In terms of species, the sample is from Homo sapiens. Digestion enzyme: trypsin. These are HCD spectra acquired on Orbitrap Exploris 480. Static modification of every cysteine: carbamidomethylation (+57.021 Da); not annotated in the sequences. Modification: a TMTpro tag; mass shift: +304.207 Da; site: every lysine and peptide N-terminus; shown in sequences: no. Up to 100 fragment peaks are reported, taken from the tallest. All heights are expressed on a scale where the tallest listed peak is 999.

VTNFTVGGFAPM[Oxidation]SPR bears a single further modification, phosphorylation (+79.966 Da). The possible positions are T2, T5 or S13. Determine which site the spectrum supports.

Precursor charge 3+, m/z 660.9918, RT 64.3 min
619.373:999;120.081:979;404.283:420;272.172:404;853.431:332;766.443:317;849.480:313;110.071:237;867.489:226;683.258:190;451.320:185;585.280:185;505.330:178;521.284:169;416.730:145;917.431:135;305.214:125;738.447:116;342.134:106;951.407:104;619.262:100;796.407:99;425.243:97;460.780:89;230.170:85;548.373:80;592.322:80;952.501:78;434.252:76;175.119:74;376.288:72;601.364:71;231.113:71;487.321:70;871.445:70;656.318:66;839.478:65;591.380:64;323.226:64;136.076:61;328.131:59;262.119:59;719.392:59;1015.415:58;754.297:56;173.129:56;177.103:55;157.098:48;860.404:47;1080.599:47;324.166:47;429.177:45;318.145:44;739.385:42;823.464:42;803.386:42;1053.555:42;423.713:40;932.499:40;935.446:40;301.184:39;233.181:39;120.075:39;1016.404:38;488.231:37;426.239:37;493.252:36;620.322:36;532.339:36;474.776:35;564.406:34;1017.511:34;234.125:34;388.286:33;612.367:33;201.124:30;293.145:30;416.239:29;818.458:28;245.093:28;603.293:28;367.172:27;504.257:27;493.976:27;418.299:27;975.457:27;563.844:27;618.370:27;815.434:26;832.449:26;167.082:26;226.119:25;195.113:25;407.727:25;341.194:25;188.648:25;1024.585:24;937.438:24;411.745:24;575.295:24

Site = S13; peptide = VTNFTVGGFAPM[Oxidation]S[Phospho]PR. The signal assigned to y5 2+ at 342.134, y5 at 683.258 and b5 at 867.489 is compatible with S13 and not with T5. Localization to S13 is in line with b3 at 619.373, b4 at 766.443 and b5 at 867.489; localization to T2 is not.

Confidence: near certain
Peak annotations:
- 175.119: y1
- 272.172: y2
- 683.258: y5
- 342.134: y5 2+
- 754.297: y6
- 1015.415: y9
- 404.283: b1
- 505.330: b2
- 619.373: b3
- 766.443: b4
- 867.489: b5
- 1080.599: b8
- 341.194: y3-H3PO4
- 488.231: y4-H3PO4
- 585.280: y5-H3PO4
- 619.262: y5-CH4SO
- 293.145: y5-H3PO4 2+
- 656.318: y6-H3PO4
- 803.386: y7-H3PO4
- 860.404: y8-H3PO4
- 917.431: y9-H3PO4
- 951.407: y9-CH4SO
- 487.321: b2-H2O
- 601.364: b3-H2O
- 849.480: b5-H2O
- 376.288: a1
- 591.380: a3
- 738.447: a4
- 157.098: internal VG
- 173.129: internal TV-CO
- 201.124: internal TV
- 234.125: internal NF-CO
- 245.093: internal PM[Oxidation]
- 262.119: internal NF
- 120.081: immonium F
- 305.214: whole tag